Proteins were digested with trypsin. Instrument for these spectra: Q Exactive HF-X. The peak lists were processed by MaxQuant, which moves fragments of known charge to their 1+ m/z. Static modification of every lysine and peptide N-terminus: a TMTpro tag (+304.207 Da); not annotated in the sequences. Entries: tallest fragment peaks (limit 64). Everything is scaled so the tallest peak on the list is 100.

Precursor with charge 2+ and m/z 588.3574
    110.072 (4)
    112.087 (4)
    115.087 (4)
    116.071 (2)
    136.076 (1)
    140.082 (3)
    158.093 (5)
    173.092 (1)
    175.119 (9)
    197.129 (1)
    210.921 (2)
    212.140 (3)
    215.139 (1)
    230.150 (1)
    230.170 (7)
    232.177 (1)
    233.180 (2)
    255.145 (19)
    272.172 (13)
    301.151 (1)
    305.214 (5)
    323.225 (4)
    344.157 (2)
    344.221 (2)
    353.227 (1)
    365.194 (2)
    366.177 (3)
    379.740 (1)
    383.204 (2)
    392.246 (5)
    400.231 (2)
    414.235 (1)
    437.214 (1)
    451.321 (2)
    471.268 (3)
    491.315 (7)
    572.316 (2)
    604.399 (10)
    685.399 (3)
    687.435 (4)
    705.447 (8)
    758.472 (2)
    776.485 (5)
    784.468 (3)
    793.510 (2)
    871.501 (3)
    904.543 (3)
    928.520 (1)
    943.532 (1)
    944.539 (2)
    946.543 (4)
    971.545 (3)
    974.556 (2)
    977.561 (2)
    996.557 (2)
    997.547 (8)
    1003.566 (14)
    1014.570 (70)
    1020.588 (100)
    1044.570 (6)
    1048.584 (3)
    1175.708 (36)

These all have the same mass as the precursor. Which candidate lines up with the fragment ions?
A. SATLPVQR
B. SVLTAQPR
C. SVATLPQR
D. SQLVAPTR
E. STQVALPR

Candidate B, SVLTAQPR. Matches among the b and y ions: 3 for A, 13 for B, 7 for C, 3 for D and 5 for E.

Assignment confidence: high
Marked peaks:
  112.087 imm(R-NH3)
  158.093 y1-NH3
  175.119 y1
  255.145 y2-NH3
  272.172 y2
  301.151 internal-TAQ
  305.214 whole tag
  383.204 y3-NH3
  392.246 b1
  400.231 y3
  414.235 internal-LTAQ
  471.268 y4
  491.315 b2
  572.316 y5
  604.399 b3
  685.399 y6
  687.435 b4-H2O
  705.447 b4
  758.472 b5-H2O
  776.485 b5
  784.468 y7
  904.543 b6
  1175.708 precursor